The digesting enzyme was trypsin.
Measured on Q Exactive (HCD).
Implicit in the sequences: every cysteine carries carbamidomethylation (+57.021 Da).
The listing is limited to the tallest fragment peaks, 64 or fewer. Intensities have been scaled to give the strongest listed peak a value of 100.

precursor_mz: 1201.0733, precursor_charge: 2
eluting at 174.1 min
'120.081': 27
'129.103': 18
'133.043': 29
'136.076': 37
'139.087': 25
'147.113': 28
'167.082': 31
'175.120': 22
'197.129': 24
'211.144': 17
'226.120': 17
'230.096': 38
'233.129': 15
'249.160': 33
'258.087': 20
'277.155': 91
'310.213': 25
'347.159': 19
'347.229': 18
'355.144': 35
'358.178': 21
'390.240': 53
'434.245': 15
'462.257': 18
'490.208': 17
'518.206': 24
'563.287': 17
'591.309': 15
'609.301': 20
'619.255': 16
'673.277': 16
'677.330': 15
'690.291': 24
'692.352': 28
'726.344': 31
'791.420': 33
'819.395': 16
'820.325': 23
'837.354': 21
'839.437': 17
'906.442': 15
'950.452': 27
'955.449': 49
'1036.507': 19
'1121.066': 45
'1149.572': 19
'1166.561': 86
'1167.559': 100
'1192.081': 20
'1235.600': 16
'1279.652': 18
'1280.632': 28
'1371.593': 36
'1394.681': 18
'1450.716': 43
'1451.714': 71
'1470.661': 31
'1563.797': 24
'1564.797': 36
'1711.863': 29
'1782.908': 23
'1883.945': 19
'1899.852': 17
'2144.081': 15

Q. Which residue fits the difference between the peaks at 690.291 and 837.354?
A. Here the gap is 147.063, a match for phenylalanine (F) with its residue mass of 147.068.

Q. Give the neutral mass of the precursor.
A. 2400.132 Da. Working: subtract the proton mass 1.00728 from the m/z, then multiply by 2.

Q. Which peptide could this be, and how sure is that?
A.
1) CPPYTAFLGN[+0.9840]LPYDVTEDSIK (prob. 95%)

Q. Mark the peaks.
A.
* 147.113 = y1
* 347.229 = y3
* 462.257 = y4
* 591.309 = y5
* 692.352 = y6
* 791.420 = y7
* 906.442 = y8
* 1166.561 = y10
* 1279.652 = y11
* 1394.681 = y12
* 1451.714 = y13
* 726.344 = y13++
* 1564.797 = y14
* 1711.863 = y15
* 1782.908 = y16
* 1883.945 = y17
* 2144.081 = y19
* 1121.066 = y20++
* 258.087 = b2
* 355.144 = b3
* 518.206 = b4
* 619.255 = b5
* 690.291 = b6
* 837.354 = b7
* 950.452 = b8
* 1235.600 = b11
* 129.103 = y1-H2O
* 133.043 = a1
* 230.096 = a2
* 1192.081 = precursor-H2O++
* 211.144 = int(LP)
* 358.178 = int(PPY)
* 677.330 = int(PPYTAF)
* 120.081 = imm. F
* 136.076 = imm. Y
* 1167.559 = y10 isotope